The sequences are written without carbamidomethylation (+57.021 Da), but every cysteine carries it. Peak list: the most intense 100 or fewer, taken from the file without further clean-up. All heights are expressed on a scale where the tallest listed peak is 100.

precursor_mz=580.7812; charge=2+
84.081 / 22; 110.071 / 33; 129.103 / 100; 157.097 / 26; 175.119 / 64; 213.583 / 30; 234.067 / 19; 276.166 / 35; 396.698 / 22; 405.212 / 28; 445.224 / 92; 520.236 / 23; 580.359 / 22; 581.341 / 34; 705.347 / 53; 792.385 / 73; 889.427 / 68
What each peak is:
129.103 a2
445.224 y8(2+)
792.385 y7
889.427 y8
175.119 y1
705.347 y6
276.166 y2
405.212 y3
157.097 b2
520.236 y4
396.698 y7(2+)
84.081 Imm-K-NH3
Candidates:
1. VGDPSGKDETR (prob. 99%)
Modifications: none
Elemental formula: C46H77N15O20
Error: +0.8 ppm
Cleavages seen: 8 of 10
Stretches of unproven order: V1-G2, G6-K7

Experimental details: Biological source: Hyphomicrobium sp. MC8b. Sample details: strain: MC8b; material: cells; medium: mineral minimal medium; time: exponential phase; genome: PRJEB40967. Protein cleavage by trypsin. Spectra were acquired on Q Exactive HF.